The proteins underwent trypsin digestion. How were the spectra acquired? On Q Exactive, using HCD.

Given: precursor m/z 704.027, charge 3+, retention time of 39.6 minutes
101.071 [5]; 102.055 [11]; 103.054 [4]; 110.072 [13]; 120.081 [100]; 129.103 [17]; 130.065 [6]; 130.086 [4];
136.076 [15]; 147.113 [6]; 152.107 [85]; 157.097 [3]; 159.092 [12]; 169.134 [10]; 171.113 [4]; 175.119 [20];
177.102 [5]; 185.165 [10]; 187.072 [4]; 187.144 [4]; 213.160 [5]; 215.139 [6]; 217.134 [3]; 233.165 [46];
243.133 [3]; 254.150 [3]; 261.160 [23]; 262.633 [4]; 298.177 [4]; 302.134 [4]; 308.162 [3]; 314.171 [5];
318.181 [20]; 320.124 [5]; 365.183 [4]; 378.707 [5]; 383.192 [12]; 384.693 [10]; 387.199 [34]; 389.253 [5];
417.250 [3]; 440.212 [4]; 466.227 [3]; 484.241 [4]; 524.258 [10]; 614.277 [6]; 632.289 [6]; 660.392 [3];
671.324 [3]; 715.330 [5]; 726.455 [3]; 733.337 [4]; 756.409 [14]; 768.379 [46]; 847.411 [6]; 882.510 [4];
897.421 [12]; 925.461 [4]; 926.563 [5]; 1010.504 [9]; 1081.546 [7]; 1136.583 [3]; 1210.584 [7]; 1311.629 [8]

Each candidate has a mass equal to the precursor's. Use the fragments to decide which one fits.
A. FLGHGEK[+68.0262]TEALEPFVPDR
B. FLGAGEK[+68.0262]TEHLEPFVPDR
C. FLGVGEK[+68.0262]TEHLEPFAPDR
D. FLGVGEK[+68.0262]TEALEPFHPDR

(D)
Counting the matched b and y ions gives 5 for A, 5 for B, 10 for C and 17 for D.

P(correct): 99%
Peak assignments: 120.081 (imm(F)) | 233.165 (a2) | 768.379 (y6) | 387.199 (y3) | 261.160 (b2) | 318.181 (b3) | 175.119 (y1) | 129.103 (GV-CO internal) | 110.072 (imm(H)) | 897.421 (y7) | 383.192 (GEK[+68.0262] internal) | 102.055 (imm(E)) | 524.258 (y4) | 384.693 (y6(2+)) | 1010.504 (y8) | 1311.629 (y11) | 1081.546 (y9) | 1210.584 (y10) | 215.139 (LE-CO internal) | 847.411 (y14(2+)) | 389.253 (a4) | 314.171 (EAL internal) | 262.633 (y4(2+)) | 187.072 (GE internal) | 171.113 (LG internal) | 365.183 (GEK[+68.0262]-H2O internal) | 440.212 (y7-H2O(2+)) | 925.461 (y16(2+)) | 302.134 (TEA internal) | 484.241 (GEK[+68.0262]T internal) | 298.177 (K[+68.0262]T internal) | 671.324 (y5) | 157.097 (GV internal) | 417.250 (b4) | 243.133 (LE internal)